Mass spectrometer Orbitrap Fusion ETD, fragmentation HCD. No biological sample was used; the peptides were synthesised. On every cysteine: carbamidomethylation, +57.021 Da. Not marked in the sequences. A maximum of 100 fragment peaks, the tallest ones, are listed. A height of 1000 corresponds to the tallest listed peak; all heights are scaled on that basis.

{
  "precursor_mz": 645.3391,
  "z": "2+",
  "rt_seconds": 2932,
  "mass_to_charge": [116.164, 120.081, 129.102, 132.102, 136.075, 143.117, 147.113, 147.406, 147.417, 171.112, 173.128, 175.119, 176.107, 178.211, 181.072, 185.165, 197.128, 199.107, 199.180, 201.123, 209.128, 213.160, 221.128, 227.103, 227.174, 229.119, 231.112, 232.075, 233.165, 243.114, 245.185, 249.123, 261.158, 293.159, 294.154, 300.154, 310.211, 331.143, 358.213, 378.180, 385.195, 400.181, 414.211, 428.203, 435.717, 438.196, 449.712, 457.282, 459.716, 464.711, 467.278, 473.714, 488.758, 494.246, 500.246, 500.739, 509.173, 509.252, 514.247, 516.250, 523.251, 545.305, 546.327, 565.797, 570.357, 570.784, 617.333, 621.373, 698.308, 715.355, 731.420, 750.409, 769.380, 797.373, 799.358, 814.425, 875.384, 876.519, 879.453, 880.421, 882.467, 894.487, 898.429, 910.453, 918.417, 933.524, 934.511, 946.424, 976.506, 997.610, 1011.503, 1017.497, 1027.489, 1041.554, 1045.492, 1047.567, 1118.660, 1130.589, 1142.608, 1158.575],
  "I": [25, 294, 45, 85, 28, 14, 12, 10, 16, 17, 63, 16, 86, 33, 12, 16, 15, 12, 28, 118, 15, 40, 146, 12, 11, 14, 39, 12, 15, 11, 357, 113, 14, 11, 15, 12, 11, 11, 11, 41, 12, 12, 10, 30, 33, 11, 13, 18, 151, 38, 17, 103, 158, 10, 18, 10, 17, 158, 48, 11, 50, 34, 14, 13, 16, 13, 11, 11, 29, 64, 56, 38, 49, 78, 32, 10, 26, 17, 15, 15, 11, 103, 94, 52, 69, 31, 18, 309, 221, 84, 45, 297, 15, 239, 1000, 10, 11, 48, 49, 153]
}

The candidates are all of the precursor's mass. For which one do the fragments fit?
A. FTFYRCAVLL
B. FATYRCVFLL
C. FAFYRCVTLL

Best fit: A
A count of matched b and y ions gives 15 for A, 10 for B and 6 for C.

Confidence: secure
Ion assignments: 132.10 y1, 245.19 y2, 731.42 y6, 894.49 y7, 1041.55 y8, 1142.61 y9, 249.12 b2, 715.36 b5, 875.38 b6, 438.20 b6^2+, 946.42 b7, 473.71 b7^2+, 1045.49 b8, 523.25 b8^2+, 1158.58 b9, 227.17 y2-18, 231.11 b2-18, 378.18 b3-18, 464.71 b7-18^2+, 1027.49 b8-18, 514.25 b8-18^2+, 570.78 b9-18^2+, 221.13 a2, 918.42 a7, 1017.50 a8, 1130.59 a9, 143.12 int(AV-28), 171.11 int(AV), 185.17 int(VL-28), 213.16 int(VL), 232.08 int(CA), 331.14 int(CAV), 120.08 imm. F, 136.08 imm. Y